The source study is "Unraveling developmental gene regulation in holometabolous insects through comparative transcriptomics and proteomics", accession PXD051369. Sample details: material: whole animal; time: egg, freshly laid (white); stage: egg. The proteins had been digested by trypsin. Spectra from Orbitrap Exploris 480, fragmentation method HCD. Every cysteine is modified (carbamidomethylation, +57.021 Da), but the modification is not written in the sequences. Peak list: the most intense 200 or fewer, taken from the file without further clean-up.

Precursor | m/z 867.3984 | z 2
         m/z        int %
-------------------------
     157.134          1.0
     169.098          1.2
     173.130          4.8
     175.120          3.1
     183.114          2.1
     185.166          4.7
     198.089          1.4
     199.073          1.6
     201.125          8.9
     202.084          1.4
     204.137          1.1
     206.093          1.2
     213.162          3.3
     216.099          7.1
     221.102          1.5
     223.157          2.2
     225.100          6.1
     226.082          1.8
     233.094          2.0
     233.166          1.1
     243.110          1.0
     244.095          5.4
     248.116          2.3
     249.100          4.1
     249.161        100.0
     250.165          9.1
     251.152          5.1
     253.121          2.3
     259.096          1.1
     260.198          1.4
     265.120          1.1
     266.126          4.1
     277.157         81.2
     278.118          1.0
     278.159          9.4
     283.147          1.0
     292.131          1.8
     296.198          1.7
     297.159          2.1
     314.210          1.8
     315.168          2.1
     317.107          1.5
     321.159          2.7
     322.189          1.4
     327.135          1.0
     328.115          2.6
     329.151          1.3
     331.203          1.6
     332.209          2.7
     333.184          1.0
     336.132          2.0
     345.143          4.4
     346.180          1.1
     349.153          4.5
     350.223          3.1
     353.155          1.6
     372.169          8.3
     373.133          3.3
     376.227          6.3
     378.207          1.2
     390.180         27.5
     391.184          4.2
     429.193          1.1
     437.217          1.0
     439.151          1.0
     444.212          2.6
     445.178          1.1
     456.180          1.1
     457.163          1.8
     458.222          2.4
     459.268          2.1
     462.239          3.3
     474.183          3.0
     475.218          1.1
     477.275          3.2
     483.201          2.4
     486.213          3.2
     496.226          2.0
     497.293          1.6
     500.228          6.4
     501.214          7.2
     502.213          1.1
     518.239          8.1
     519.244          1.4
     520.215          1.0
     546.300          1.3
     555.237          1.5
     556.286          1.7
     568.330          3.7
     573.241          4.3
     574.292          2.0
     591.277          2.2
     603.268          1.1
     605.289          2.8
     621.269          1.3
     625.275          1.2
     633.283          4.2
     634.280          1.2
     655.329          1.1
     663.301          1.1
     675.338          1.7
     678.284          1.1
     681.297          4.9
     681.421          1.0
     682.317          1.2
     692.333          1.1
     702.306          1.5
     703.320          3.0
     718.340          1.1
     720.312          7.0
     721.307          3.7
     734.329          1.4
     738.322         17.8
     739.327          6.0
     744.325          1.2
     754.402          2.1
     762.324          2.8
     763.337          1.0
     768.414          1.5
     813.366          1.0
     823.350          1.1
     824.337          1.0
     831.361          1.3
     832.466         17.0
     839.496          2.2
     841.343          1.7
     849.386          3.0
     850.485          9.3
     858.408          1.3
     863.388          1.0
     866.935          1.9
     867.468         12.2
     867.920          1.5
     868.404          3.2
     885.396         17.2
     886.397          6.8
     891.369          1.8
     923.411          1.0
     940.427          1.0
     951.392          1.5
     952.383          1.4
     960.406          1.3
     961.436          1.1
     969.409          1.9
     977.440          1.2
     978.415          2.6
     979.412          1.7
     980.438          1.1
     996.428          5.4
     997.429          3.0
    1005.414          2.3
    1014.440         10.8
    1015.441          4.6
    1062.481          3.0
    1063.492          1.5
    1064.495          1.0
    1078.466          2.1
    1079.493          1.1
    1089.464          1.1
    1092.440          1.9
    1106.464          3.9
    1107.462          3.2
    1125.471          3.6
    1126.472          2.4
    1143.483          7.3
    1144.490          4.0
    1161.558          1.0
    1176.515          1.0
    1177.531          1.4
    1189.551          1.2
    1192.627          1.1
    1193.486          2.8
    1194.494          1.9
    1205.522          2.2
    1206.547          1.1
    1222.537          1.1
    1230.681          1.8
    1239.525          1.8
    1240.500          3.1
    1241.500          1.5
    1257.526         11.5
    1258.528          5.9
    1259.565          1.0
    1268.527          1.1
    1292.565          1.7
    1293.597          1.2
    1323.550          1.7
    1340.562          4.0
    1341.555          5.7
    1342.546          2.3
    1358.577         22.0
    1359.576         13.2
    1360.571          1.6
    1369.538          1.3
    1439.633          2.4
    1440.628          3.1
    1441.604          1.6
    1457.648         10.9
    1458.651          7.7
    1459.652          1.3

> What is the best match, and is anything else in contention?
YLVTNEEFGYQHSF, 99%

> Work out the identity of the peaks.
m/z 173.130: int VT-CO
m/z 183.114: int VT-H2O
m/z 185.166: int LV-CO
m/z 198.089: int TN-H2O
m/z 201.125: int VT
m/z 213.162: int LV
m/z 216.099: int TN
m/z 225.100: int HS
m/z 226.082: int NE-H2O
m/z 244.095: int NE
m/z 249.161: a2
m/z 250.165: a2 isotope
m/z 253.121: y2
m/z 259.096: int EE
m/z 266.126: int QH
m/z 277.157: b2
m/z 278.159: b2 isotope
m/z 292.131: int YQ
m/z 296.198: int LVT-H2O
m/z 297.159: int VTN-H2O
m/z 314.210: int LVT
m/z 315.168: int VTN
m/z 345.143: int TNE
m/z 349.153: int GYQ
m/z 372.169: y3-H2O
m/z 376.227: b3
m/z 390.180: y3
m/z 391.184: y3 isotope
m/z 429.193: int YQH
m/z 444.212: int VTNE
m/z 459.268: b4-H2O
m/z 474.183: int TNEE
m/z 477.275: b4
m/z 486.213: int GYQH
m/z 496.226: int FGYQ
m/z 500.228: y4-H2O
m/z 501.214: y4-NH3
m/z 502.213: y4-NH3 isotope
m/z 518.239: y4
m/z 519.244: y4 isotope
m/z 574.292: b5-NH3
m/z 720.312: y6-H2O
m/z 738.322: y6
m/z 739.327: y6 isotope
m/z 885.396: y7
m/z 886.397: y7 isotope
m/z 996.428: y8-H2O
m/z 997.429: y8-H2O isotope
m/z 1014.440: y8
m/z 1015.441: y8 isotope
m/z 1125.471: y9-H2O
m/z 1126.472: y9-H2O isotope
m/z 1143.483: y9
m/z 1144.490: y9 isotope
m/z 1239.525: y10-H2O
m/z 1240.500: y10-NH3
m/z 1241.500: y10-NH3 isotope
m/z 1257.526: y10
m/z 1258.528: y10 isotope
m/z 1340.562: y11-H2O
m/z 1341.555: y11-NH3
m/z 1358.577: y11
m/z 1359.576: y11 isotope
m/z 1360.571: y11 2nd isotope
m/z 1439.633: y12-H2O
m/z 1440.628: y12-NH3
m/z 1457.648: y12
m/z 1458.651: y12 isotope
m/z 1459.652: y12 2nd isotope